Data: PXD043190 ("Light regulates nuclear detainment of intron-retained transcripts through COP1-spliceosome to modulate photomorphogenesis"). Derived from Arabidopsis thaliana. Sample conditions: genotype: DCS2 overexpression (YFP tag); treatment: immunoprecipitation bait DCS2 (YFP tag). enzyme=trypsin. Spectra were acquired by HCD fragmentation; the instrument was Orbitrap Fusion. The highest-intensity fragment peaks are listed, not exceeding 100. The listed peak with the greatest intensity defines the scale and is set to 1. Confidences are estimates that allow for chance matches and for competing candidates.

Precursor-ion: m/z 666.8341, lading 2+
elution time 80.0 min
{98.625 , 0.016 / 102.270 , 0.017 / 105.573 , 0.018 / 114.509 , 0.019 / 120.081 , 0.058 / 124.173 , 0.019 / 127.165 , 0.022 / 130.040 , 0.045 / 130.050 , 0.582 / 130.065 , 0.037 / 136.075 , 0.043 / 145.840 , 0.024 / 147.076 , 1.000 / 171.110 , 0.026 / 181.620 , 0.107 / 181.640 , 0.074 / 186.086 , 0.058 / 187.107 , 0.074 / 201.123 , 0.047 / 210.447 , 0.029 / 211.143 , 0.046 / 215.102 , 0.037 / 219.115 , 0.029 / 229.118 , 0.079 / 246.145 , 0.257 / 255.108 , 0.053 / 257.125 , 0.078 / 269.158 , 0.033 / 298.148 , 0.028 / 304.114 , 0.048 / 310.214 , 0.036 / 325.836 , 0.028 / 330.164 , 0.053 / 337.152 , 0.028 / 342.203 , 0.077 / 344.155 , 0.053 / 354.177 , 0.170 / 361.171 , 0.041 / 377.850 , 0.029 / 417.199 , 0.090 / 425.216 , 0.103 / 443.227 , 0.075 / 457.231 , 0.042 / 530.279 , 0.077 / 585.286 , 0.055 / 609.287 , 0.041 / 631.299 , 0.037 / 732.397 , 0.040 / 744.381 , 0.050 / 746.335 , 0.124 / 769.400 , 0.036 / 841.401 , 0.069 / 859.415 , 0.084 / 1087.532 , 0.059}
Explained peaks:
* 147.08 = y1 +Q
* 246.15 = y2 +V
* 361.17 = y3 +D
* 186.09 = b3 +AGG
* 257.13 = b4 +A
* 344.16 = b5 +S
* 443.23 = b6 +V
* 631.30 = b8 +ST
* 746.34 = b9 +D
* 859.42 = b10 +L
* 1087.53 = b12 +ID
* 130.05 = y1-NH3
* 229.12 = y2-NH3
* 457.23 = y4-NH3
* 425.22 = b6-H2O
* 841.40 = b10-H2O
* 187.11 = int(SV)
* 215.10 = int(DV)
* 304.11 = int(STD)
* 330.16 = int(TDL)
* 342.20 = int(DLI)
* 417.20 = int(STDL)
Top hit: AGGASVSTDLIDVQ
Match probability: 99%
PTMs: none
Formula: C55H93N15O23
Calculated mass: 1331.6569 Da
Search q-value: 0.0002
Measured neutral mass: 1331.654 Da